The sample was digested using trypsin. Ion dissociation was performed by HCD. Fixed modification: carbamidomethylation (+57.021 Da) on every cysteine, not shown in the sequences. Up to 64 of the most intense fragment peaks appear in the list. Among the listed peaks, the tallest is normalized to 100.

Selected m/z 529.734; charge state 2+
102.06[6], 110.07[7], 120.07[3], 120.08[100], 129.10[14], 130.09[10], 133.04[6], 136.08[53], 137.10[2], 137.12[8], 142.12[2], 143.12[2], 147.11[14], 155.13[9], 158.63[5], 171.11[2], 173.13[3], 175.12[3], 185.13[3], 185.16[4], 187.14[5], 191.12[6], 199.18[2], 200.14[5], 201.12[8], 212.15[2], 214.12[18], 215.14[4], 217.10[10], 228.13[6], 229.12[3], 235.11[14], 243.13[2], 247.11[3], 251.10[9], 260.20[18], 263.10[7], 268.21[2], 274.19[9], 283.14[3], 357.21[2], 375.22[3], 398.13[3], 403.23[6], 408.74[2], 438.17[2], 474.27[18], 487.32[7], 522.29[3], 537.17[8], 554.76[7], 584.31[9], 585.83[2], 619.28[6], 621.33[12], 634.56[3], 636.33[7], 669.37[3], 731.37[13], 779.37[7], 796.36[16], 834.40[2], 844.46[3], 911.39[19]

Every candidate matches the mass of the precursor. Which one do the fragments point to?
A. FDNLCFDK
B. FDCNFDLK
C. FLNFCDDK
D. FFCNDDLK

Candidate B. Tally of matched b and y ions: 4 for A, 9 for B, 2 for C and 4 for D.

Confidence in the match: secure
Peak identities:
120.08 imm F
911.39 y7
260.20 y2
796.36 y6
235.11 a2
129.10 y1-H2O
147.11 y1
130.09 y1-NH3
537.17 b4
636.33 y5
263.10 b2
133.04 imm C(cam)
522.29 y4
375.22 y3
357.21 y3-H2O